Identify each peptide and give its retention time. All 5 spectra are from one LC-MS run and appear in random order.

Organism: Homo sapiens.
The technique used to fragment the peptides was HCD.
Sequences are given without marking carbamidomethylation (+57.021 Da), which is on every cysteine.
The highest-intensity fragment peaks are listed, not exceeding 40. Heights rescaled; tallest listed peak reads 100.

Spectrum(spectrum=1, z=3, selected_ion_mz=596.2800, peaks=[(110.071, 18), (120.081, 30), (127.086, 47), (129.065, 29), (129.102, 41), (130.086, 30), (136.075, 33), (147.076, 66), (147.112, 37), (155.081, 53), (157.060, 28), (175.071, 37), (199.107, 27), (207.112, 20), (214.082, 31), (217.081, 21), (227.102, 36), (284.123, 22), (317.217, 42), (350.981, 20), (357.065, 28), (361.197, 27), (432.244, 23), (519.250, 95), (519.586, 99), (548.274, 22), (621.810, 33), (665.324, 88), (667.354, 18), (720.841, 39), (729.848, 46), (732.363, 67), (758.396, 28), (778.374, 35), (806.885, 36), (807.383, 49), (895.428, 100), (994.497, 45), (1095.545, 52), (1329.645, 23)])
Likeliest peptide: SSGPESFTVYHYN[Deamidated]GLK
Est. probability: 99%
Explained peaks:
- 895.428: y_7
- 519.586: y_13^3+ isotope
- 519.250: y_13^3+
- 665.324: y_11^2+
- 732.363: y_6
- 147.076: a_2
- 155.081: internal-GP
- 1095.545: y_9
- 807.383: y_14^2+ isotope
- 127.086: internal-GP-CO
- 729.848: y_12^2+
- 994.497: y_8
- 317.217: y_3
- 129.102: y_1-H2O
- 720.841: y_12-H2O^2+
- 147.112: y_1
- 175.071: b_2
- 227.102: internal-PE
- 806.885: y_14^2+
- 778.374: y_13^2+
- 621.810: y_10^2+
- 136.075: imm Y
- 214.082: b_3-H2O
- 120.081: imm F
- 130.086: y_1-NH3
- 157.060: b_2-H2O
- 199.107: internal-PE-CO
- 1329.645: y_11
- 432.244: y_4
- 548.274: y_9^2+
- 284.123: internal-GPE
- 217.081: internal-ES
- 110.071: imm H
Eluted at 38.3 min

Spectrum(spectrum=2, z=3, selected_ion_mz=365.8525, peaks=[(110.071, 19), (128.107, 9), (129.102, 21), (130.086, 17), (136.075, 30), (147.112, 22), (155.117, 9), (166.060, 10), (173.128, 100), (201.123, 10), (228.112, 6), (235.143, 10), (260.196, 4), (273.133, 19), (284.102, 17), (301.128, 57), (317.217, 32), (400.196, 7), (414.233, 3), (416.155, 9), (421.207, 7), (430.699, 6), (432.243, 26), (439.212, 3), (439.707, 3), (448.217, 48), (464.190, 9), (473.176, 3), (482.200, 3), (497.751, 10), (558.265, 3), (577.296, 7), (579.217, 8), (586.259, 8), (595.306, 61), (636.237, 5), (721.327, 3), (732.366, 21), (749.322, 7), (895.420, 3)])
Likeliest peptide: TVYHYN[Deamidated]GLK
Est. probability: 99%
Explained peaks:
- 173.128: a_2
- 595.306: y_5
- 301.128: internal-YH
- 448.217: y_7^2+
- 317.217: y_3
- 136.075: imm Y
- 432.243: y_4
- 147.112: y_1
- 129.102: y_1-H2O
- 732.366: y_6
- 110.071: imm H
- 273.133: internal-YH-CO
- 130.086: y_1-NH3
- 201.123: b_2
- 497.751: y_8^2+
- 464.190: internal-YHY
- 416.155: internal-HYN[Deamidated]
- 579.217: internal-YHYN[Deamidated]
- 400.196: internal-VYH
- 260.196: y_2
- 895.420: y_7
- 439.707: y_7-NH3^2+
- 473.176: internal-HYN[Deamidated]G
- 414.233: y_4-H2O
Eluted at 26.9 min

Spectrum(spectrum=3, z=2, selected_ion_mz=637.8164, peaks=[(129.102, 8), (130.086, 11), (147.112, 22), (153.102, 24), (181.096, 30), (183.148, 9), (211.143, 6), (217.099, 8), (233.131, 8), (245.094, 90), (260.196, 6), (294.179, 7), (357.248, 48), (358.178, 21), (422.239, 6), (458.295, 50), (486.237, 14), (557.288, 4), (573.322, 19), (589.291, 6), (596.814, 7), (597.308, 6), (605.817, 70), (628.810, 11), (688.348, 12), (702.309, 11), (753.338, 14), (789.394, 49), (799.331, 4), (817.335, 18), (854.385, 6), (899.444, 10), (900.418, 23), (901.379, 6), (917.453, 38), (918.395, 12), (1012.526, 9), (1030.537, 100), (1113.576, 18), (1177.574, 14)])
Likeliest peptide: PM[Oxidation]LQTDDTPIK
Est. probability: 99%
Explained peaks:
- 1030.537: y_9
- 245.094: b_2
- 605.817: precursor-CH4SO^2+
- 458.295: y_4
- 789.394: y_7
- 357.248: y_3
- 917.453: y_8
- 181.096: b_2-CH4SO
- 147.112: y_1
- 358.178: b_3
- 573.322: y_5
- 817.335: b_7
- 1113.576: y_10-CH4SO
- 1177.574: y_10
- 486.237: b_4
- 753.338: b_7-CH4SO
- 688.348: y_6
- 628.810: precursor-H2O^2+
- 702.309: b_6
- 130.086: y_1-NH3
- 899.444: y_8-H2O
- 183.148: internal-PI-CO
- 1012.526: y_9-H2O
- 217.099: a_2
- 129.102: y_1-H2O
- 294.179: b_3-CH4SO
- 422.239: b_4-CH4SO
- 211.143: internal-PI
- 854.385: b_8-CH4SO
- 589.291: y_10^2+
- 260.196: y_2
- 557.288: y_10-CH4SO^2+
- 799.331: b_7-H2O
Eluted at 30.2 min

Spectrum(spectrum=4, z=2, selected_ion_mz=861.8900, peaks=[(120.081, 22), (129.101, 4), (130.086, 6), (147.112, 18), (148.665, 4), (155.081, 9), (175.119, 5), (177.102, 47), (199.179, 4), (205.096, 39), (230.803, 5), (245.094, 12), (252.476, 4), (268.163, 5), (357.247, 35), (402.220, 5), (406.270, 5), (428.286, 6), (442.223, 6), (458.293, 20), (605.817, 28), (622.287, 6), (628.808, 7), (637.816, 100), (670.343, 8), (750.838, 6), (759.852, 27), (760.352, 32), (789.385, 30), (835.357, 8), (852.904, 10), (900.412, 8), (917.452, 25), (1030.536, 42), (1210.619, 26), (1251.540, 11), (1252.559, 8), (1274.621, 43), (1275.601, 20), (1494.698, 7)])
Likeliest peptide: GFEDPM[Oxidation]LQTDDTPIK
Est. probability: 90%
Explained peaks:
- 637.816: y_11^2+
- 177.102: a_2
- 1274.621: y_11
- 1030.536: y_9
- 205.096: b_2
- 357.247: y_3
- 760.352: y_13^2+ isotope
- 789.385: y_7
- 605.817: y_11-CH4SO^2+
- 759.852: y_13^2+
- 1210.619: y_11-CH4SO
- 917.452: y_8
- 120.081: imm F
- 458.293: y_4
- 147.112: y_1
- 245.094: internal-PM[Oxidation]
- 670.343: y_6-H2O
- 628.808: y_11-H2O^2+
- 750.838: y_13-H2O^2+
- 130.086: y_1-NH3
- 129.101: y_1-H2O
Eluted at 37.5 min

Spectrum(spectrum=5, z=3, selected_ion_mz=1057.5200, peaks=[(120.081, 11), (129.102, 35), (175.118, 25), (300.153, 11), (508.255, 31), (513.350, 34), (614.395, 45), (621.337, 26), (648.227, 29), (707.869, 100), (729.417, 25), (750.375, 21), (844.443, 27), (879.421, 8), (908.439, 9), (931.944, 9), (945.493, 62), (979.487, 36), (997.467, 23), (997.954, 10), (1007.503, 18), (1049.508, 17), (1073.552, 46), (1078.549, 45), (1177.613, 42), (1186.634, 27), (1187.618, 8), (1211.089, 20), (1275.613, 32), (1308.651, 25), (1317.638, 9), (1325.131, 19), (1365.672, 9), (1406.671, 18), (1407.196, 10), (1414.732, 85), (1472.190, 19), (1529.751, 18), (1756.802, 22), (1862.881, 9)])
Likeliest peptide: KVMYVEGTAVVMGFEDPMLQTDDTPIKR
Est. probability: 99%
Explained peaks:
- 707.869: y_12^2+
- 1414.732: y_12
- 945.493: y_8
- 1073.552: y_9
- 1078.549: b_10
- 614.395: y_5
- 1177.613: b_11
- 979.487: b_9
- 513.350: y_4
- 1275.613: y_23^2+
- 844.443: y_7
- 1186.634: y_10
- 621.337: b_5
- 729.417: y_6
- 175.118: y_1
- 1308.651: b_12
- 997.467: y_17^2+
- 1756.802: b_16
- 750.375: b_6
- 1211.089: y_22^2+
- 1325.131: y_24^2+
- 1472.190: y_26^2+
- 1529.751: y_13
- 1406.671: y_25^2+
- 1049.508: b_19^2+
- 120.081: imm F
- 931.944: y_16^2+
- 1862.881: y_16
- 1365.672: b_13
- 908.439: b_8
Eluted at 49.1 min